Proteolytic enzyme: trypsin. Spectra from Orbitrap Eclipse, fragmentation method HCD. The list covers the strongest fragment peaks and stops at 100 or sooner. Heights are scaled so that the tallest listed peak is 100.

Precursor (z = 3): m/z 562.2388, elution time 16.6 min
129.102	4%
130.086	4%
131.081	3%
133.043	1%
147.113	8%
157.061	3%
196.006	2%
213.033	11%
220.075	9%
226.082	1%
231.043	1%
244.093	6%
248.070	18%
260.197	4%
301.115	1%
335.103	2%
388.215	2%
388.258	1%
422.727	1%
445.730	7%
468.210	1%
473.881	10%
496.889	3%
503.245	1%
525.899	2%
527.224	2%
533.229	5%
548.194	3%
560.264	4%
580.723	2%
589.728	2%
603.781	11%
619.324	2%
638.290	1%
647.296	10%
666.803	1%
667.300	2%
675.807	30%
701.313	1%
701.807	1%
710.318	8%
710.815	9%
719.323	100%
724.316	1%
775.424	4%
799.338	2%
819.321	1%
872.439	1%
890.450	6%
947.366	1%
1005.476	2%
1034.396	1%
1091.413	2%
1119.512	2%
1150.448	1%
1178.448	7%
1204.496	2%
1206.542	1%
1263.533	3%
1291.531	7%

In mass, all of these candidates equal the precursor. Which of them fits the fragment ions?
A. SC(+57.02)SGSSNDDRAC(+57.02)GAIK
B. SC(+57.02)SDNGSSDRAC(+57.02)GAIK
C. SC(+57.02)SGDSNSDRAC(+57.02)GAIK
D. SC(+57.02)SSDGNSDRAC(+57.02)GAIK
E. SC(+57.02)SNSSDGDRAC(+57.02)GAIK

Best fit: A
Matched b and y ions by option: 19 for A, 13 for B, 14 for C, 13 for D and 13 for E.

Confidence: 0.99
What each peak is:
129.102	y(1)-H2O+
130.086	y(1)-NH3+
133.043	immonium C(cam)
147.113	y(1)+
220.075	a(2)+
248.070	b(2)+
260.197	y(2)+
335.103	b(3)+
388.215	y(7)++
388.258	y(4)+
445.730	y(8)++
503.245	y(9)++
533.229	y(15)+++
560.264	y(10)++
603.781	y(11)++
619.324	y(6)+
638.290	y(12)-H2O++
647.296	y(12)++
666.803	y(13)-H2O++
667.300	y(13)-NH3++
675.807	y(13)++
710.318	y(14)-H2O++
710.815	y(14)-NH3++
719.323	y(14)++
775.424	y(7)+
799.338	y(15)++
872.439	y(8)-H2O+
890.450	y(8)+
1005.476	y(9)+
1119.512	y(10)+